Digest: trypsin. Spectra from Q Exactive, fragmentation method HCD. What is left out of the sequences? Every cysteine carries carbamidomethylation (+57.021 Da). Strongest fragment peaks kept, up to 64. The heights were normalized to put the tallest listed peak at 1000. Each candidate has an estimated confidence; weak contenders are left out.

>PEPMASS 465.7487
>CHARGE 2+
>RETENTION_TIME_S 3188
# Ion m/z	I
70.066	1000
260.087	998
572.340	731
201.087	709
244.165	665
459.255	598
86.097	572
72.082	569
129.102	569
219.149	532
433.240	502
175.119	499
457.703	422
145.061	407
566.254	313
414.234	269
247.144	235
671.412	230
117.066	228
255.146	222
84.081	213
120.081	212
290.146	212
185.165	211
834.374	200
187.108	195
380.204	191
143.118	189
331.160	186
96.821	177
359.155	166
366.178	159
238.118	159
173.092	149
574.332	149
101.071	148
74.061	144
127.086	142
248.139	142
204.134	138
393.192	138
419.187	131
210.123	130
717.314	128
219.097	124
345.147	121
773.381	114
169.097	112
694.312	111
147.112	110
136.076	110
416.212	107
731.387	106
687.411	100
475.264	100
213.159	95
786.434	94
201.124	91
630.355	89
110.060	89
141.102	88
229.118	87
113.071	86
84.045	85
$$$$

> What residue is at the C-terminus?
Residue: lysine (K).

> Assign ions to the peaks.
y1 +K = 147.112 | y2 +P = 244.165 | y4 +SQ = 459.255 | y5 +L = 572.340 | y6 +V = 671.412 | y7 +D = 786.434 | b2 +SG = 145.061 | b3 +D = 260.087 | b4 +V = 359.155 | y1-H2O = 129.102 | a2 = 117.066 | a4 = 331.160 | Imm-P = 70.066 | Imm-V = 72.082 | Imm-Q-NH3 = 84.045 | Imm-K-NH3 = 84.081 | Imm-L/I = 86.097 | Imm-Q = 101.071

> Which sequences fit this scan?
SGDVLSQPK
Confidence in the match: confident

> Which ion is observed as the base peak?
m/z 70.066 is labelled Imm-P, which refers to the immonium ion of proline.

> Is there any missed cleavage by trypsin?
The peptide contains none.

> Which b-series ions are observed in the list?
b2, b3 and b4.